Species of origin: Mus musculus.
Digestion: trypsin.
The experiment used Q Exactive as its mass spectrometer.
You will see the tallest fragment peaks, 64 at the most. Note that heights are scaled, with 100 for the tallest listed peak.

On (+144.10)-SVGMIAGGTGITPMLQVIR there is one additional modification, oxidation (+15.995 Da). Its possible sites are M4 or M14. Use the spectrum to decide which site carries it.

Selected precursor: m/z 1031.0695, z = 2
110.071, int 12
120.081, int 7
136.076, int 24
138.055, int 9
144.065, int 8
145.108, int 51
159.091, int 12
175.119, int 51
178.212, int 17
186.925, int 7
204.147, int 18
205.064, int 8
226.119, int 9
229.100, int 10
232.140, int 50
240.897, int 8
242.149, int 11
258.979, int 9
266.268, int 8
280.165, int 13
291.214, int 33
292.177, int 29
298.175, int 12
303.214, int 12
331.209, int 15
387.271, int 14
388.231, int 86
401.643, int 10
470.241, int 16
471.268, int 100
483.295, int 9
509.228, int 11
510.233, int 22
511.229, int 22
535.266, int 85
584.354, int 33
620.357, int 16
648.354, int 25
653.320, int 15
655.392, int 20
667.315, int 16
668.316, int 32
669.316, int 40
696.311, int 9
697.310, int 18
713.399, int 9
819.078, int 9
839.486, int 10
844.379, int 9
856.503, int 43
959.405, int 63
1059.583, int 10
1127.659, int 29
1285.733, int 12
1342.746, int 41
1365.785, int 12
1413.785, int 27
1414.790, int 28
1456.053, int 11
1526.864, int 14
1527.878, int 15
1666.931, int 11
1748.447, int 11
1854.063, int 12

With the modification on M4 there is a fit to b4 at 535.266, y7 at 856.503 and y13 at 1342.746; with it on M14 there is not. Answer: M4 ((+144.10)-SVGM(+15.99)IAGGTGITPMLQVIR).

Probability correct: 99%
Fragment ions:
- cleaved tag, 145.108
- y1, 175.119
- a1, 204.147
- b1, 232.140
- internal IAG, 242.149
- a2, 303.214
- b2, 331.209
- y3, 387.271
- b3, 388.231
- internal PMLQ, 470.241
- b4-CH4SO, 471.268
- b4, 535.266
- b5-CH4SO, 584.354
- a5, 620.357
- b5, 648.354
- b6-CH4SO, 655.392
- y7-NH3, 839.486
- y7, 856.503
- y10, 1127.659
- y12, 1285.733
- y13, 1342.746
- y14, 1413.785
- y14 M+1, 1414.790
- y15, 1526.864
- y15 M+1, 1527.878
- y17-CH4SO, 1666.931